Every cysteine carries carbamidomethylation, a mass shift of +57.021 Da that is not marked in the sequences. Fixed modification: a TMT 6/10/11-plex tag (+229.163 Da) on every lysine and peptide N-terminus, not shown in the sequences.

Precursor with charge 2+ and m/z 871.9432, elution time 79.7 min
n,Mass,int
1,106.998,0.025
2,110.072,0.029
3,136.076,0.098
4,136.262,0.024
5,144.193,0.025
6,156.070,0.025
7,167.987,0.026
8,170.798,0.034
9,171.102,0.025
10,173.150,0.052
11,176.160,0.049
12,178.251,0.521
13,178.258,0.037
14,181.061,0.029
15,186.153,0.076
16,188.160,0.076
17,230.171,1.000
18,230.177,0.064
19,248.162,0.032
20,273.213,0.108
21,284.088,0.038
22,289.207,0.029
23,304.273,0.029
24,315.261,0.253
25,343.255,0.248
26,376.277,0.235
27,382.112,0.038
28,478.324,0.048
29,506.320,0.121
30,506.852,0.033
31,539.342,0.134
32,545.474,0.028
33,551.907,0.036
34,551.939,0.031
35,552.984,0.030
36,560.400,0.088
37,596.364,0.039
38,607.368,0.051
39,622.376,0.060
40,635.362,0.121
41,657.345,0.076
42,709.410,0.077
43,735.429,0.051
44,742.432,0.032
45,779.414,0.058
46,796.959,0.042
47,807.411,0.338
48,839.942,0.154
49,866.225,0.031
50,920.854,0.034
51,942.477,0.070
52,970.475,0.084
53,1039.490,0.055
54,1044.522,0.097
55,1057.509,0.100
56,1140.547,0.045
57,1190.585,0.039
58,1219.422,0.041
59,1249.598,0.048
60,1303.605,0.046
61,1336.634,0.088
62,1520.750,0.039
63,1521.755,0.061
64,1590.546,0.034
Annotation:
ion	m/z
y1	376.277
y2	539.342
b1	343.255
b2	506.320
b3	635.362
b5	807.411
b6	970.475
b7	1057.509
y3-64	622.376
y4-64	709.410
y7-64	1044.522
y9-64	1336.634
b7-18	1039.490
b8-64	1140.547
b9-64	1303.605
a1	315.261
a2	478.324
a3	607.368
a5	779.414
a6	942.477
prec-64^2	839.942
imm(Y)	136.076
whole tag	230.171
Peptide call: IYEGDYSM(+15.99)YK
Posterior probability: 99%
Other contenders: n/a
PTMs: oxidation on M8
Elemental formula: C74[13C]8H121N13[15N]2O24S
Calculated mass: 1741.8639 Da
Share of listed intensity explained: 62%
Cleavages seen: 8 of 9
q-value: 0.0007
Source protein: ABC transporter related (Dhaf_2470, B8FU84)
Position in protein: 510-519
Species: Desulfitobacterium hafniense
Neutral mass: 1741.872 Da

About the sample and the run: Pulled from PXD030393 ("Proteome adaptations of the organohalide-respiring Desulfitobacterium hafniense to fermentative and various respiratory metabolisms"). Organism of origin: Desulfitobacterium hafniense DCB-2. Cell pellets sonicated, SDS-solubilised, FASP digestion with Lys-C/trypsin, TMT10plex labelling, pooled, OFF-Gel fractionation into 12 fractions; nano RP C18 LC on Orbitrap Fusion Lumos, top-speed DDA with HCD. Sample conditions: strain: DCB-2; material: cells; extract: OFF-Gel peptide fraction; fraction: 01. Protease for the digest: trypsin. How were the spectra acquired? On Orbitrap Fusion Lumos, using HCD.